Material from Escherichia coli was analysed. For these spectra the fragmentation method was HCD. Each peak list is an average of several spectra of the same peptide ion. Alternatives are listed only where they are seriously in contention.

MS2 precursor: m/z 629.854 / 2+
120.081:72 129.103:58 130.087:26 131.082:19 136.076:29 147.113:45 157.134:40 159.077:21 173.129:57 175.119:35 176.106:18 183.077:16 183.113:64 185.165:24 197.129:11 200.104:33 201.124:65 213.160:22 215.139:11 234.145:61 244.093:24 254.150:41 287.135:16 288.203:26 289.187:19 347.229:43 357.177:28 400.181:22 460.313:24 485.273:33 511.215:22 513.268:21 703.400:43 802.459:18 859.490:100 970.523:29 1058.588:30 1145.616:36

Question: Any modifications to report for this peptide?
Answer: No reportable modification.

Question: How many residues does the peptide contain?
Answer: It has 12 residues.

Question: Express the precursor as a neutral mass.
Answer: 1257.693 Da, which is the difference m/z − 1.00728 multiplied by 2.

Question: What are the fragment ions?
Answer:
147.113: y1 +K
234.145: y2 +S
347.229: y3 +I
460.313: y4 +I
703.400: y6 +NE
859.490: y8 +GV
1058.588: y10 +AQ
1145.616: y11 +S
201.124: b2 +IS
129.103: y1-H2O
130.087: y1-NH3
970.523: y9-NH3
485.273: y9-H2O++
183.113: b2-H2O
254.150: b3-H2O
173.129: a2
131.082: internal-SA-CO
159.077: internal-SA
200.104: internal-AQ
244.093: internal-NE
287.135: internal-SAQ
357.177: internal-NEI
400.181: internal-GVNE

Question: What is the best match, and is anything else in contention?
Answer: ISAQGVNEIISK (0.99)